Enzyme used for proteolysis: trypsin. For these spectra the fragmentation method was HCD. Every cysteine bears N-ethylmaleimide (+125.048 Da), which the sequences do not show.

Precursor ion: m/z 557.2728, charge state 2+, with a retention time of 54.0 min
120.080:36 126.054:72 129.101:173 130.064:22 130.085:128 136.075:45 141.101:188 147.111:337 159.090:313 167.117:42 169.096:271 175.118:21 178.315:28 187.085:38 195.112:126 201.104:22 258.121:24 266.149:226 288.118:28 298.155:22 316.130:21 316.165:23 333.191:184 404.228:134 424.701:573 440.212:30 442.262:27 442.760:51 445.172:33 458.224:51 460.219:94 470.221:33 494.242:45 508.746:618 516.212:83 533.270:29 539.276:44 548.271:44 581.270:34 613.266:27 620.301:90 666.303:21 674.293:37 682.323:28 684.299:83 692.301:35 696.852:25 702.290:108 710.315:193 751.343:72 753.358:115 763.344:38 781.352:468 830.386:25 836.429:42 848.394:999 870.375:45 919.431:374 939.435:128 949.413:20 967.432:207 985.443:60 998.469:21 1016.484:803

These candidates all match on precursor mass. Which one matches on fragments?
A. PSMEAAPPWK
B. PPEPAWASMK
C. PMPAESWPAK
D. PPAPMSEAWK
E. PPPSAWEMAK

Answer: D
Matched fragment ions of the b and y series: 10 for A, 7 for B, 5 for C, 19 for D and 7 for E.

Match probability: 99%
Peak identities: 848.394: y7 | 1016.484: y9 | 508.746: y9 2+ | 424.701: y7 2+ | 781.352: b8 | 919.431: y8 | 147.111: y1 | 159.090: imm W | 169.096: internal PA | 266.149: b3 | 967.432: b9 | 710.315: b7 | 141.101: internal PA-CO | 333.191: y2 | 129.101: y1-H2O | 404.228: y3 | 939.435: a9 | 130.085: y1-NH3 | 195.112: b2 | 753.358: a8 | 702.290: internal PMSEAW | 460.219: y8 2+ | 620.301: y5 | 516.212: internal PMSEA | 751.343: y6 | 494.242: b5 | 548.271: prec-H2O 2+ | 167.117: a2 | 763.344: b8-H2O | 692.301: b7-H2O | 581.270: b6 | 445.172: internal PMSE | 533.270: y4 | 288.118: internal SEA | 682.323: a7 | 613.266: internal PAPMSE | 830.386: y7-H2O | 258.121: internal AW | 316.165: y2-NH3 | 998.469: y9-H2O | 316.130: internal PMS | 949.413: b9-H2O